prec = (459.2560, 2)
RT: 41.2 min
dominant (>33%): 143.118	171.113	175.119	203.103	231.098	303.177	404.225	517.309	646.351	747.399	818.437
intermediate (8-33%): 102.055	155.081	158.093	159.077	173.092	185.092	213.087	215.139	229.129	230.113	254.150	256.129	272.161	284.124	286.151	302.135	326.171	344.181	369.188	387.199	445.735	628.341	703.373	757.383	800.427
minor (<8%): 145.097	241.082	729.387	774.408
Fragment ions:
517.309  y5+
404.225  y4+
747.399  y7+
143.118  a2+
818.437  y8+
646.351  y6+
171.113  b2+
175.119  y1+
203.103  internal TE-CO
231.098  internal TE
303.177  y3+
387.199  y4-NH3+
286.151  y3-NH3+
158.093  y1-NH3+
284.124  internal ATE-H2O
215.139  internal LT
229.129  y2-NH3+
628.341  y6-H2O+
254.150  b3-H2O+
800.427  y8-H2O+
213.087  internal TE-H2O
272.161  b3+
155.081  internal AT-H2O
159.077  internal TG
326.171  internal TEL-H2O
173.092  internal AT
302.135  internal ATE
344.181  internal TEL
102.055  E immonium
230.113  internal TGA
729.387  y7-H2O+
145.097  internal AT-CO
Sequences that fit:
1) VATELTGAR (confidence 99%)
Cleavages seen: 7 of 8
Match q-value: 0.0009

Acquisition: Species sampled: Cyprinodon variegatus. The proteins had been digested by trypsin. Analysis was carried out on LTQ Orbitrap Elite.